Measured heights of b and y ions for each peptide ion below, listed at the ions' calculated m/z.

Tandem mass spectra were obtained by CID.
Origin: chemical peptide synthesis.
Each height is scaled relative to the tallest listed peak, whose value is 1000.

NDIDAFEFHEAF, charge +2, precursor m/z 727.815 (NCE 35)
230.077 ... 78 (b2)
237.123 ... 19 (y2)
343.161 ... 290 (b3)
366.166 ... 20 (y3)
390.172 ... 7 (y6++)
458.188 ... 112 (b4)
499.224 ... 21 (y8++)
503.225 ... 165 (y4)
529.225 ... 137 (b5)
545.235 ... 117 (b9++)
609.757 ... 137 (b10++)
613.280 ... 89 (y10++)
645.275 ... 1000 (b11++)
650.293 ... 267 (y5)
670.793 ... 38 (y11++)
676.294 ... 187 (b6)
779.336 ... 365 (y6)
805.336 ... 116 (b7)
926.404 ... 428 (y7)
952.405 ... 89 (b8)
997.441 ... 227 (y8)
1089.464 ... 51 (b9)
1112.468 ... 540 (y9)
1218.506 ... 51 (b10)
1225.552 ... 134 (y10)
1289.543 ... 165 (b11)
1340.579 ... 6 (y11)

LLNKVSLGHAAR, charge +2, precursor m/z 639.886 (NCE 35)
227.175 ... 45 (b2)
246.156 ... 19 (y2)
317.193 ... 42 (y3)
328.211 ... 1 (b6++)
341.218 ... 69 (b3)
356.198 ... 17 (y7++)
405.733 ... 10 (y8++)
413.263 ... 3 (b8++)
454.252 ... 102 (y4)
469.313 ... 196 (b4)
469.780 ... 196 (y9++)
511.274 ... 326 (y5)
517.311 ... 21 (b10++)
526.802 ... 463 (y10++)
568.382 ... 344 (b5)
583.344 ... 81 (y11++)
624.358 ... 160 (y6)
655.414 ... 52 (b6)
711.390 ... 1000 (y7)
768.498 ... 103 (b7)
810.458 ... 729 (y8)
825.519 ... 53 (b8)
938.553 ... 100 (y9)
962.578 ... 47 (b9)
1033.615 ... 39 (b10)
1052.596 ... 89 (y10)
1104.652 ... 52 (b11)
1165.680 ... 2 (y11)

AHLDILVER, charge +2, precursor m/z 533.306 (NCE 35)
175.119 ... 23 (y1)
209.103 ... 439 (b2)
219.111 ... 2 (b4++)
304.162 ... 95 (y2)
315.203 ... 3 (y5++)
322.187 ... 287 (b3)
332.195 ... 3 (b6++)
372.716 ... 2 (y6++)
381.729 ... 1 (b7++)
403.230 ... 72 (y3)
429.258 ... 2 (y7++)
437.214 ... 111 (b4)
497.788 ... 297 (y8++)
516.314 ... 987 (y4)
550.298 ... 92 (b5)
629.398 ... 125 (y5)
663.382 ... 68 (b6)
744.425 ... 513 (y6)
762.451 ... 57 (b7)
857.509 ... 1000 (y7)
891.493 ... 55 (b8)

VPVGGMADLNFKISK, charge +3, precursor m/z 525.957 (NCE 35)
197.128 ... 101 (b2)
234.145 ... 28 (y2)
296.197 ... 23 (b3)
347.229 ... 23 (y3)
353.218 ... 16 (b4)
368.721 ... 24 (y6++)
410.240 ... 8 (b5)
425.263 ... 471 (y7++)
475.324 ... 51 (y4)
518.295 ... 62 (y9++)
541.280 ... 16 (b6)
583.816 ... 15 (y10++)
612.317 ... 90 (b7)
612.326 ... 90 (y11++)
615.321 ... 261 (b12++)
622.392 ... 46 (y5)
640.837 ... 710 (y12++)
671.863 ... 29 (b13++)
690.371 ... 1000 (y13++)
715.379 ... 17 (b14++)
727.344 ... 277 (b8)
736.435 ... 57 (y6)
738.898 ... 467 (y14++)
840.428 ... 18 (b9)
849.519 ... 22 (y7)
954.471 ... 13 (b10)
964.546 ... 8 (y8)
1035.583 ... 5 (y9)
1101.540 ... 9 (b11)
1166.624 ... 1 (y10)
1223.645 ... 2 (y11)
1229.635 ... 1 (b12)
1280.667 ... 1 (y12)

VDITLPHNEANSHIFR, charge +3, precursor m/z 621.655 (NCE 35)
175.119 ... 1 (y1)
215.103 ... 69 (b2)
218.139 ... 3 (y3++)
286.669 ... 19 (y4++)
322.187 ... 46 (y2)
328.187 ... 47 (b3)
330.185 ... 85 (y5++)
388.719 ... 9 (b7++)
422.725 ... 70 (y7++)
429.234 ... 181 (b4)
435.271 ... 35 (y3)
487.246 ... 17 (y8++)
510.261 ... 6 (b9++)
542.318 ... 162 (b5)
544.268 ... 124 (y9++)
572.330 ... 60 (y4)
612.797 ... 400 (y10++)
639.371 ... 14 (b6)
646.318 ... 28 (b12++)
659.362 ... 40 (y5)
661.323 ... 1000 (y11++)
714.847 ... 13 (b13++)
717.865 ... 404 (y12++)
768.389 ... 929 (y13++)
771.389 ... 30 (b14++)
773.405 ... 63 (y6)
776.430 ... 44 (b7)
824.931 ... 601 (y14++)
844.442 ... 31 (y7)
882.445 ... 284 (y15++)
890.473 ... 5 (b8)
973.485 ... 34 (y8)
1019.516 ... 30 (b9)
1087.528 ... 31 (y9)
1090.553 ... 5 (b10)
1204.596 ... 3 (b11)
1291.628 ... 2 (b12)
1321.640 ... 5 (y11)
1648.855 ... 3 (y14)

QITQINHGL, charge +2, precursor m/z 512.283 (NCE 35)
189.123 ... 30 (y2)
242.150 ... 156 (b2)
277.158 ... 10 (y5++)
326.182 ... 359 (y3)
341.188 ... 96 (y6++)
343.198 ... 55 (b3)
391.711 ... 591 (y7++)
418.225 ... 54 (b7++)
440.225 ... 1000 (y4)
446.735 ... 464 (b8++)
448.253 ... 79 (y8++)
471.256 ... 49 (b4)
553.309 ... 591 (y5)
584.340 ... 80 (b5)
681.368 ... 206 (y6)
698.383 ... 18 (b6)
782.416 ... 443 (y7)
835.442 ... 10 (b7)
892.464 ... 25 (b8)
895.500 ... 11 (y8)

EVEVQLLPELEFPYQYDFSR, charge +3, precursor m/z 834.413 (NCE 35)
262.151 ... 11 (y2)
344.158 ... 4 (y5++)
358.161 ... 20 (b3)
408.188 ... 9 (y6++)
409.219 ... 37 (y3)
457.229 ... 20 (b4)
489.719 ... 8 (y7++)
524.246 ... 49 (y4)
538.246 ... 297 (y8++)
585.288 ... 31 (b5)
611.780 ... 135 (y9++)
676.301 ... 41 (y10++)
687.310 ... 126 (y5)
698.372 ... 141 (b6)
732.843 ... 26 (y11++)
811.456 ... 756 (b7)
815.368 ... 79 (y6)
845.891 ... 1000 (y13++)
902.433 ... 357 (y14++)
908.509 ... 14 (b8)
958.975 ... 52 (y15++)
978.432 ... 65 (y7)
1023.004 ... 46 (y16++)
1037.551 ... 52 (b9)
1075.484 ... 605 (y8)
1137.060 ... 22 (y18++)
1150.635 ... 32 (b10)
1186.594 ... 9 (y19++)
1222.553 ... 151 (y9)
1279.678 ... 135 (b11)
1351.595 ... 34 (y10)
1426.746 ... 65 (b12)
1464.679 ... 25 (y11)
1523.799 ... 11 (b13)
1690.775 ... 3 (y13)
1814.921 ... 1 (b15)

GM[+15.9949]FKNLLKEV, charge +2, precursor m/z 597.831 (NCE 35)
205.064 ... 36 (b2)
247.129 ... 36 (y2)
352.133 ... 38 (b3)
354.181 ... 4 (b6++)
358.221 ... 9 (y6++)
375.224 ... 212 (y3)
410.723 ... 9 (b7++)
422.269 ... 15 (y7++)
474.770 ... 36 (b8++)
480.228 ... 22 (b4)
488.308 ... 63 (y4)
495.803 ... 87 (y8++)
539.292 ... 1000 (b9++)
569.320 ... 29 (y9++)
594.270 ... 1 (b5)
601.392 ... 3 (y5)
707.354 ... 110 (b6)
715.435 ... 74 (y6)
820.439 ... 572 (b7)
843.530 ... 47 (y7)
948.534 ... 272 (b8)
990.598 ... 67 (y8)
1077.576 ... 3 (b9)

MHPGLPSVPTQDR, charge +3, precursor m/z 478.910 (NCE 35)
145.577 ... 1 (y2++)
175.119 ... 9 (y1)
212.094 ... 2 (b4++)
260.130 ... 4 (y4++)
268.636 ... 5 (b5++)
269.107 ... 45 (b2)
290.146 ... 5 (y2)
308.656 ... 1000 (y5++)
317.163 ... 9 (b6++)
358.190 ... 41 (y6++)
360.679 ... 18 (b7++)
366.159 ... 8 (b3)
401.706 ... 237 (y7++)
410.213 ... 572 (b8++)
418.204 ... 41 (y3)
423.181 ... 6 (b4)
450.233 ... 46 (y8++)
458.739 ... 40 (b9++)
506.775 ... 4 (y9++)
509.263 ... 11 (b10++)
519.252 ... 32 (y4)
535.285 ... 1 (y10++)
536.265 ... 30 (b5)
573.292 ... 10 (b11++)
583.812 ... 36 (y11++)
616.305 ... 713 (y5)
630.806 ... 7 (b12++)
633.318 ... 4 (b6)
652.341 ... 5 (y12++)
715.373 ... 11 (y6)
720.350 ... 57 (b7)
802.405 ... 17 (y7)
819.418 ... 440 (b8)
899.458 ... 1 (y8)
916.471 ... 1 (b9)
1017.519 ... 1 (b10)

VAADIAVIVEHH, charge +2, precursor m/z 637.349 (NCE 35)
242.150 ... 24 (b3)
293.136 ... 63 (y2)
357.177 ... 162 (b4)
367.203 ... 10 (y6++)
402.722 ... 13 (y7++)
422.178 ... 160 (y3)
459.264 ... 34 (y8++)
470.261 ... 214 (b5)
516.777 ... 125 (y9++)
521.247 ... 556 (y4)
541.298 ... 331 (b6)
552.296 ... 525 (y10++)
559.814 ... 5 (b11++)
634.331 ... 3 (y5)
640.366 ... 135 (b7)
733.399 ... 652 (y6)
753.451 ... 232 (b8)
804.436 ... 1000 (y7)
852.519 ... 84 (b9)
917.520 ... 201 (y8)
981.562 ... 38 (b10)
1032.547 ... 106 (y9)
1103.584 ... 123 (y10)
1118.620 ... 175 (b11)
1174.621 ... 8 (y11)

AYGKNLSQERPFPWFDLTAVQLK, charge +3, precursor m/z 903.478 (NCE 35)
260.197 ... 13 (y2)
267.637 ... 4 (b5++)
292.129 ... 8 (b3)
324.179 ... 7 (b6++)
330.208 ... 6 (y6++)
388.255 ... 35 (y3)
420.224 ... 10 (b4)
444.263 ... 13 (y8++)
487.324 ... 45 (y4)
496.246 ... 8 (b9++)
534.267 ... 38 (b5)
558.361 ... 52 (y5)
574.296 ... 55 (b10++)
647.351 ... 93 (b6)
659.364 ... 177 (y11++)
659.409 ... 177 (y6)
696.357 ... 74 (b12++)
734.383 ... 36 (b7)
744.883 ... 36 (b13++)
772.493 ... 161 (y7)
781.424 ... 69 (y13++)
837.923 ... 102 (b14++)
859.475 ... 189 (y14++)
862.442 ... 68 (b8)
887.520 ... 141 (y8)
911.457 ... 30 (b15++)
923.996 ... 94 (y15++)
968.971 ... 226 (b16++)
988.025 ... 103 (y16++)
991.484 ... 31 (b9)
1025.513 ... 96 (b17++)
1031.542 ... 624 (y17++)
1034.588 ... 104 (y9)
1076.036 ... 72 (b18++)
1111.555 ... 176 (b19++)
1145.105 ... 1000 (y19++)
1147.585 ... 99 (b10)
1161.089 ... 149 (b20++)
1209.152 ... 81 (y20++)
1220.667 ... 55 (y10)
1225.119 ... 93 (b21++)
1237.663 ... 176 (y21++)
1244.638 ... 14 (b11)
1281.661 ... 129 (b22++)
1317.720 ... 123 (y11)
1391.707 ... 53 (b12)
1464.789 ... 9 (y12)
1488.759 ... 2 (b13)
1561.841 ... 54 (y13)
1674.839 ... 7 (b14)
1717.942 ... 1 (y14)

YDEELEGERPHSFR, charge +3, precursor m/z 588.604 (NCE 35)
175.119 ... 2 (y1)
205.113 ... 2 (y3++)
273.643 ... 1 (y4++)
279.098 ... 119 (b2)
322.169 ... 12 (y5++)
322.187 ... 12 (y2)
400.220 ... 59 (y6++)
408.140 ... 41 (b3)
409.219 ... 16 (y3)
464.741 ... 19 (y7++)
493.252 ... 221 (y8++)
537.183 ... 49 (b4)
546.278 ... 7 (y4)
557.773 ... 248 (y9++)
561.241 ... 26 (b9++)
614.315 ... 224 (y10++)
643.331 ... 32 (y5)
650.267 ... 24 (b5)
678.836 ... 337 (y11++)
721.813 ... 1 (b12++)
743.358 ... 1000 (y12++)
779.309 ... 25 (b6)
795.347 ... 3 (b13++)
799.432 ... 4 (y6)
800.871 ... 449 (y13++)
836.331 ... 3 (b7)
928.475 ... 1 (y7)
965.373 ... 9 (b8)
985.496 ... 1 (y8)
1121.475 ... 4 (b9)